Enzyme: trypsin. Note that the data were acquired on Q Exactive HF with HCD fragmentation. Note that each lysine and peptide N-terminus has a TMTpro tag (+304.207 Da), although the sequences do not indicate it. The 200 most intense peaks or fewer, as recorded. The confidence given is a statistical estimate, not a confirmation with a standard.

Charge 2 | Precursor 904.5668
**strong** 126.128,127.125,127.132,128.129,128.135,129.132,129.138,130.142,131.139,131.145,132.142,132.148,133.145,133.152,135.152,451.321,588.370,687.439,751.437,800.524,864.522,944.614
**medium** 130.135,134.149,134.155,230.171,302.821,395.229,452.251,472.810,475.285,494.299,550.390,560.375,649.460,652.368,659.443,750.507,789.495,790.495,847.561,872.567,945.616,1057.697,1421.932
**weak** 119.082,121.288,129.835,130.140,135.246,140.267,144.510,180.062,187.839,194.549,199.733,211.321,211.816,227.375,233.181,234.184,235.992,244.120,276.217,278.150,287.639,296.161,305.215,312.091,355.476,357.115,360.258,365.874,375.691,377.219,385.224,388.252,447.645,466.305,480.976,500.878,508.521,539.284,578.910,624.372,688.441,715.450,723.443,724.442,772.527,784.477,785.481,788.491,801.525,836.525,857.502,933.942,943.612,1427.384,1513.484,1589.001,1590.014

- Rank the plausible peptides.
  M[Oxidation]SLVLPPTVVK [0.99]

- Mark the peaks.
  126.128 reporter; 127.125 reporter; 127.132 reporter; 128.129 reporter; 128.135 reporter; 129.132 reporter; 129.138 reporter; 130.135 reporter; 130.140 reporter; 130.142 reporter; 131.139 reporter; 131.145 reporter; 132.142 reporter; 132.148 reporter; 133.145 reporter; 133.152 reporter; 134.149 reporter; 134.155 reporter; 135.152 reporter; 278.150 int PPT-H2O; 296.161 int PPT; 305.215 whole tag; 395.229 int PPTV; 451.321 y1; 452.251 b1; 472.810 y6 2+; 475.285 b2-CH4SO; 494.299 int PPTVV; 539.284 b2; 550.390 y2; 588.370 b3-CH4SO; 624.372 a3; 649.460 y3; 652.368 b3; 687.439 b4-CH4SO; 688.441 b4-CH4SO M+1; 723.443 a4; 724.442 a4 M+1; 750.507 y4; 751.437 b4; 800.524 b5-CH4SO; 801.525 b5-CH4SO M+1; 836.525 a5; 847.561 y5; 864.522 b5; 872.567 prec-CH4SO 2+; 944.614 y6; 945.616 y6 M+1; 1057.697 y7

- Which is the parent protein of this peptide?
  Murinoglobulin-1 (Mug1, P28665), residues 933 to 943 (not unique: other genes encoding it, 1).

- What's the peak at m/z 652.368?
  Assignment for m/z 652.368: b3, i.e. the first 3 residues (MSL), charge 1+.